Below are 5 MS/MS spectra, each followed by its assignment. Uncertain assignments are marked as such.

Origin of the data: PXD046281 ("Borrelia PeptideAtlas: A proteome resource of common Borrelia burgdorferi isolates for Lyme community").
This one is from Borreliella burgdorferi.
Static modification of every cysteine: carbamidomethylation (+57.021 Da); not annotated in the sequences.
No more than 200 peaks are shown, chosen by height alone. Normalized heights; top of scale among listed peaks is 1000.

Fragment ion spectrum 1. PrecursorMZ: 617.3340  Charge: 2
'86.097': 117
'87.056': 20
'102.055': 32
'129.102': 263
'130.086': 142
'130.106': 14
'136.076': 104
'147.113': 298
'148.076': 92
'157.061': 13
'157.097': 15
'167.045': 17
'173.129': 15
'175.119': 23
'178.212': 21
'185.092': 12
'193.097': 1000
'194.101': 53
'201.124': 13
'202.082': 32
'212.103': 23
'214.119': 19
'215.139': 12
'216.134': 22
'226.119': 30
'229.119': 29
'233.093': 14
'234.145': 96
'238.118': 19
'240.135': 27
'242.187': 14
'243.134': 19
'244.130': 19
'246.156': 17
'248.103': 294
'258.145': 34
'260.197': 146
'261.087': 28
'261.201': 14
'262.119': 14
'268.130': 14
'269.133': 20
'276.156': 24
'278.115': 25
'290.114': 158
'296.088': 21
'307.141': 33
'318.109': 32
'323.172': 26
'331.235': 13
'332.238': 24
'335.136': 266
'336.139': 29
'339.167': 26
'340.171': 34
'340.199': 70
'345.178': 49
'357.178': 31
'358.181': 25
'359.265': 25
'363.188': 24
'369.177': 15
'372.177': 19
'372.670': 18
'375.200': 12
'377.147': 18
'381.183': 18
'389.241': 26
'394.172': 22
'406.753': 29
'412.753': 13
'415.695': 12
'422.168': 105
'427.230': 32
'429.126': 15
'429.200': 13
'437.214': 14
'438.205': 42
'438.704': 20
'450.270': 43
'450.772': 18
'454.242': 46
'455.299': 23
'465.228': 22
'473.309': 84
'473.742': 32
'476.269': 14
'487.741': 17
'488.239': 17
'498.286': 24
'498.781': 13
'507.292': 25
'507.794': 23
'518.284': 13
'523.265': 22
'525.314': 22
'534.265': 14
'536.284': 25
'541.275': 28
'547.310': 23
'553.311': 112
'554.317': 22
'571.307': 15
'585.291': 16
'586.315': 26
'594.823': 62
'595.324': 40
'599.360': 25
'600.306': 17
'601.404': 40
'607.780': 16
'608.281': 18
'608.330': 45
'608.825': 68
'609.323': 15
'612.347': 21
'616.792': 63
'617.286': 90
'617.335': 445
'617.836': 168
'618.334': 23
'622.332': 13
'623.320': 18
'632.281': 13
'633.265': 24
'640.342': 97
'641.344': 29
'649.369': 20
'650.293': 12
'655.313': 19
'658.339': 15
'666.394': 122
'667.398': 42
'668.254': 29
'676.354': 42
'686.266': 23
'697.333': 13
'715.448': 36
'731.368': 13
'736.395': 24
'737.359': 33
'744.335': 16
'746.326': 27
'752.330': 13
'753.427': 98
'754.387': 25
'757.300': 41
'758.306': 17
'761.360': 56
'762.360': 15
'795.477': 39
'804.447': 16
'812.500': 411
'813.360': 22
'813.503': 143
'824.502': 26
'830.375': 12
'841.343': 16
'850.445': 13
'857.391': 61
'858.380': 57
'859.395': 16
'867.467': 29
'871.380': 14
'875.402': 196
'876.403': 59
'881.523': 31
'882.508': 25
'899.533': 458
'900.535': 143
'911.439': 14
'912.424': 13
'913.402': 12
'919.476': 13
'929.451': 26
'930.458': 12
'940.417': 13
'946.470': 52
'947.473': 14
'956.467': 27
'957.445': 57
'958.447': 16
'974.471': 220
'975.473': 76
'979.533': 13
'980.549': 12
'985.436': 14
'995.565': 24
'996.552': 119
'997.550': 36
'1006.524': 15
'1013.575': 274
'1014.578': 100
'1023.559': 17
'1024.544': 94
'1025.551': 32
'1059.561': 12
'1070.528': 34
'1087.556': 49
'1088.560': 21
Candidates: unknown
Measured neutral mass: 1232.653 Da

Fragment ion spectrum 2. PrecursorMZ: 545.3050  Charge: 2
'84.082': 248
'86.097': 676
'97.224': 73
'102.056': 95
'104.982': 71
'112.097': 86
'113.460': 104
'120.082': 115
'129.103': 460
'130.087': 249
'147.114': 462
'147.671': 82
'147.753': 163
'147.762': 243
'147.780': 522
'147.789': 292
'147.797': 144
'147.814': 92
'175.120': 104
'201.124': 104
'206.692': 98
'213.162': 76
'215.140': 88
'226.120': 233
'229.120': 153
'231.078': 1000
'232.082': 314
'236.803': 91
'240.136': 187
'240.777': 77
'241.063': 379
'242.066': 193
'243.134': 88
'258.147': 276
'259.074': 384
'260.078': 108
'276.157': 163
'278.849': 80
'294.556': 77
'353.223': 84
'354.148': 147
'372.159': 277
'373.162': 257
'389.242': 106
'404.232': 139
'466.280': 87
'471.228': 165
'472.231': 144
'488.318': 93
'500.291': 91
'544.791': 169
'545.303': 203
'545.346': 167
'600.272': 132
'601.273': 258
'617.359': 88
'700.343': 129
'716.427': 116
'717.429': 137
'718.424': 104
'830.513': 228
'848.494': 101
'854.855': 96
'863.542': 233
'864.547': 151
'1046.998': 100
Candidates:
* KEN[Deamidated]PMKITK (confidence 85%)
* KENPMKITK with an M+1 precursor (confidence 15%)
Deamidation and a 13C precursor both add about 1 Da.
Theoretical neutral mass: 1088.5900 Da; Measured neutral mass: 1088.595 Da
Fragment matches (first sequence): 147.114 -> y1, 717.429 -> y6, 258.147 -> b2, 601.273 -> b5, 129.103 -> y1-H2O, 130.087 -> y1-NH3, 240.136 -> b2-H2O, 545.303 -> precursor++, 84.082 -> imm. K-NH3, 86.097 -> imm. L/I, 102.056 -> imm. E, 718.424 -> y6 isotope

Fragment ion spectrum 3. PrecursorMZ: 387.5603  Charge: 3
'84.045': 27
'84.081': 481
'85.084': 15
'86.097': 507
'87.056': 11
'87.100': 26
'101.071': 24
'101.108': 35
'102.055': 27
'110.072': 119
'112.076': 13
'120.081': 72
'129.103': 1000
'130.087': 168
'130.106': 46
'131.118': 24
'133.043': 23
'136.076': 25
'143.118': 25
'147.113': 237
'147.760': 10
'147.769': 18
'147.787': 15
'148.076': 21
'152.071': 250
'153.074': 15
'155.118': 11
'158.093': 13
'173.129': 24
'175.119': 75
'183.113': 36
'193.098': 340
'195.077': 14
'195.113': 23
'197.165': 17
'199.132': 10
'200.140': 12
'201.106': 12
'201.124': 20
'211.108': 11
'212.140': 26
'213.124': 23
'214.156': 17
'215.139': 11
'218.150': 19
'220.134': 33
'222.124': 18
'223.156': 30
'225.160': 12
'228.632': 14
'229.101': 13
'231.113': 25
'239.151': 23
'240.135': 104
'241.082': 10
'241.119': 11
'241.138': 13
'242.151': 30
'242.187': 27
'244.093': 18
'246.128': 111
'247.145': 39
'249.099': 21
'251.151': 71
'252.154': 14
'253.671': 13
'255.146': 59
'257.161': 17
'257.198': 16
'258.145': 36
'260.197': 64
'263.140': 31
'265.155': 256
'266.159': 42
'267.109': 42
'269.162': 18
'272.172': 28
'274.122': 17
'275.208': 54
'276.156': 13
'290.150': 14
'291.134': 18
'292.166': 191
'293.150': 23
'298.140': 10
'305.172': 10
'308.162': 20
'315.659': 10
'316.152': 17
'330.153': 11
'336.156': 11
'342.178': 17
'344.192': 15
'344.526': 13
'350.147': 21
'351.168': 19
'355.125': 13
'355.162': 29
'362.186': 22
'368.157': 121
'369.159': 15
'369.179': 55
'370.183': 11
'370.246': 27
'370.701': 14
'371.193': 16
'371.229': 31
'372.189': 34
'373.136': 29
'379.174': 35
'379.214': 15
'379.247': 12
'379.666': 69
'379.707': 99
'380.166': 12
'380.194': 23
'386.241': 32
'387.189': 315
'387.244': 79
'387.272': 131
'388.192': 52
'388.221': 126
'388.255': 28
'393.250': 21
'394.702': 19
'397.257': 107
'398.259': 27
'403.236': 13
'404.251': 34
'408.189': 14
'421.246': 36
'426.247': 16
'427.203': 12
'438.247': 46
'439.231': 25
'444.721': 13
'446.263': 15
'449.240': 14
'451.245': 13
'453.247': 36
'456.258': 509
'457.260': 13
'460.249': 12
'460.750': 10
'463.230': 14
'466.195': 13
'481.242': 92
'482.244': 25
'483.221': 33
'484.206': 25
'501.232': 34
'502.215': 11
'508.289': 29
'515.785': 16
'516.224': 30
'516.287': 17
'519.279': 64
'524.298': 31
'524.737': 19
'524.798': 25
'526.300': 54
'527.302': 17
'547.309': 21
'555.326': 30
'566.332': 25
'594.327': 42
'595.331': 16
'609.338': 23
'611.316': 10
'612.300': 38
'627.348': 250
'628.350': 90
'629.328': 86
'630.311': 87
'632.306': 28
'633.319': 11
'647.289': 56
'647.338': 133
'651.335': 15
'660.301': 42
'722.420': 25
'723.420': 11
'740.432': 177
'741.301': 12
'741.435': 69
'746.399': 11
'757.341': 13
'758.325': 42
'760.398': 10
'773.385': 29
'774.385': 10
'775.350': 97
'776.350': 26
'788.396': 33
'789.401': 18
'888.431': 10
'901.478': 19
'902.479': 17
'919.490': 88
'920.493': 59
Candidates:
* KLELECLKK (confidence 98%)
Theoretical neutral mass: 1159.6635 Da; Measured neutral mass: 1159.659 Da
Fragment matches: 147.113 -> y1, 275.208 -> y2, 919.490 -> y7, 460.249 -> y7++, 242.187 -> b2, 371.229 -> b3, 773.385 -> b6, 129.103 -> y1-H2O, 130.087 -> y1-NH3, 257.198 -> y2-H2O, 901.478 -> y7-H2O, 451.245 -> y7-H2O++, 225.160 -> b2-NH3, 101.108 -> a1, 84.045 -> imm. E-H2O, 84.081 -> imm. K-NH3, 86.097 -> imm. L/I, 102.055 -> imm. E, 133.043 -> imm. C(cam), 85.084 -> imm. K-NH3 isotope, 87.100 -> imm. L/I isotope, 130.106 -> y1-H2O isotope, 460.750 -> y7++ isotope, 774.385 -> b6 isotope, 902.479 -> y7-H2O isotope, 920.493 -> y7 isotope

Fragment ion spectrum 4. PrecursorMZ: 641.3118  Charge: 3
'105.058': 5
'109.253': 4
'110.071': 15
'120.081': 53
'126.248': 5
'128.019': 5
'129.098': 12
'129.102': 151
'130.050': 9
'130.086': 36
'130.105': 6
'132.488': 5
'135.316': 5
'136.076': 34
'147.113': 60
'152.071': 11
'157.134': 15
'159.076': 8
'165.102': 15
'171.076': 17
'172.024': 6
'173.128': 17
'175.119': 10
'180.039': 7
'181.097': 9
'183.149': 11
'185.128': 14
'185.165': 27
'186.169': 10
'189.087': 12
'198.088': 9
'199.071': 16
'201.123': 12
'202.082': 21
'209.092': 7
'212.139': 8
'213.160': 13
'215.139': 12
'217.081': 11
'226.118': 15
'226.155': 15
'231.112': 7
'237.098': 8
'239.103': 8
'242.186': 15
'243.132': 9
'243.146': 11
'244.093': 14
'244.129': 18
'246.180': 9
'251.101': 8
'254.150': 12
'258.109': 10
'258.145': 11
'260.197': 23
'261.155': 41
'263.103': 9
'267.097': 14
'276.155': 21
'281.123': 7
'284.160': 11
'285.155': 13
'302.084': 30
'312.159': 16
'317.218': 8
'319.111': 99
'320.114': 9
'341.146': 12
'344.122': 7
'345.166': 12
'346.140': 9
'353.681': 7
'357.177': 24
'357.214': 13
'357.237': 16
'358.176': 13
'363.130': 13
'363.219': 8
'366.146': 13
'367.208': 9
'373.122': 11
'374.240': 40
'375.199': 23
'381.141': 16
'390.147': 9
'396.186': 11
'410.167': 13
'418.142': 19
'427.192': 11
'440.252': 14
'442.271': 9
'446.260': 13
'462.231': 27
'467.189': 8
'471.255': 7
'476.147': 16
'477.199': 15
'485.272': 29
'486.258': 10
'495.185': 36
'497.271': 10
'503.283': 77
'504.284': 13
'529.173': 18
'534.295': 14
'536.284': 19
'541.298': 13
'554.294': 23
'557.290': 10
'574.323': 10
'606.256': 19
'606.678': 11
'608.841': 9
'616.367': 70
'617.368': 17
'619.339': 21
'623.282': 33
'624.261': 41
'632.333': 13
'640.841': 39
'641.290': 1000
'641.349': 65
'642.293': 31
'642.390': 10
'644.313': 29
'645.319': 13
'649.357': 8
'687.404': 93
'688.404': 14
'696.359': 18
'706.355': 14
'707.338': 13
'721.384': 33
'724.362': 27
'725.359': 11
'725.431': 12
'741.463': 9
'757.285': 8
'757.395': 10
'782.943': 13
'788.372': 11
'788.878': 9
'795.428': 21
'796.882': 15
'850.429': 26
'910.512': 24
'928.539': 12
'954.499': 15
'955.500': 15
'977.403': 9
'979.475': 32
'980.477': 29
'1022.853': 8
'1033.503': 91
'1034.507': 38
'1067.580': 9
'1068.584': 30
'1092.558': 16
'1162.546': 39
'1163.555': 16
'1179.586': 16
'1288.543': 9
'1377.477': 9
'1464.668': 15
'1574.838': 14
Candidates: no confident match
Measured neutral mass: 1920.914 Da

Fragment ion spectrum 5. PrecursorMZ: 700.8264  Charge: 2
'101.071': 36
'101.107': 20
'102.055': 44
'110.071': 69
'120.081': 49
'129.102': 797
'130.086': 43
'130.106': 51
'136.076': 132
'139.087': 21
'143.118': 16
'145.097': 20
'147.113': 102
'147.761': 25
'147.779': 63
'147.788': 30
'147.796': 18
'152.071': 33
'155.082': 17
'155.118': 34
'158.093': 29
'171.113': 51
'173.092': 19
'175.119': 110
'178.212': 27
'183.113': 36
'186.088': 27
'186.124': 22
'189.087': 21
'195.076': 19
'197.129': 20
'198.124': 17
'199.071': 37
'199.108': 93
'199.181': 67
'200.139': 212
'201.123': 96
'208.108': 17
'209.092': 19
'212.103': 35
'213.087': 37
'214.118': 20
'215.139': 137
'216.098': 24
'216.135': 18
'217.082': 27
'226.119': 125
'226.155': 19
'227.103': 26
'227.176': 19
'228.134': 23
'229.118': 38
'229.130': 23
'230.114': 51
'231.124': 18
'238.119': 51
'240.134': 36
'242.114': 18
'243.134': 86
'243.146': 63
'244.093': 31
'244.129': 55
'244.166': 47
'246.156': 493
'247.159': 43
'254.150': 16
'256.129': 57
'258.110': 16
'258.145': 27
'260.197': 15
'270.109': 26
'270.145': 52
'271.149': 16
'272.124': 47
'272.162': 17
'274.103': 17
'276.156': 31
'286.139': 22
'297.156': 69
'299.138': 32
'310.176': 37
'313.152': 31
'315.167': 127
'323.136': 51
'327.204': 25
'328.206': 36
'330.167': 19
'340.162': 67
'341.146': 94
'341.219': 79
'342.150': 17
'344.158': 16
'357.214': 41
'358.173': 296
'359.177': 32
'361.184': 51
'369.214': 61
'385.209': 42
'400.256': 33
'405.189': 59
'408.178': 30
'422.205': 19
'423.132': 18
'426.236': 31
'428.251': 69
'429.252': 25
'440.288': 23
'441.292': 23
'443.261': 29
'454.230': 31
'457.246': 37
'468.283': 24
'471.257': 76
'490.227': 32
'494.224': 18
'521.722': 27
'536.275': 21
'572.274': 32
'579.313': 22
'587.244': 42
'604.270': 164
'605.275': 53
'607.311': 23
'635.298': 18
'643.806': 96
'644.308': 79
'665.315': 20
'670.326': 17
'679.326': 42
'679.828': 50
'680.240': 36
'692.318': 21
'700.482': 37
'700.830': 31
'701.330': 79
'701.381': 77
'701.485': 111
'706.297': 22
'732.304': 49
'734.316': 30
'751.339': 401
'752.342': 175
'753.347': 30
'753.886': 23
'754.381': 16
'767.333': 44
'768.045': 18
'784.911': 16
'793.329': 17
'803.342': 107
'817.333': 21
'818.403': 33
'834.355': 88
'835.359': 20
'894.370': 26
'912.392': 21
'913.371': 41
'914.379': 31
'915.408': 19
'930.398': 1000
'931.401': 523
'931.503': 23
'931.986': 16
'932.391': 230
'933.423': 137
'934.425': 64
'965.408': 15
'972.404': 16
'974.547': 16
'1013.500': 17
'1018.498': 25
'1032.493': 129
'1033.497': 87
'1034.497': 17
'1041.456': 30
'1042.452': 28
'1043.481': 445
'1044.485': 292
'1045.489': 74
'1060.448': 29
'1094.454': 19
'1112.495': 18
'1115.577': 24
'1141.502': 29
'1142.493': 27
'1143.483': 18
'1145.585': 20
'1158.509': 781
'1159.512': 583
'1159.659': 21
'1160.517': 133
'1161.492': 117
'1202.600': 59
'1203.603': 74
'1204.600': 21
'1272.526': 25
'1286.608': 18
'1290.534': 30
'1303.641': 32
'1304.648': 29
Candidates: unassigned
Measured neutral mass: 1399.638 Da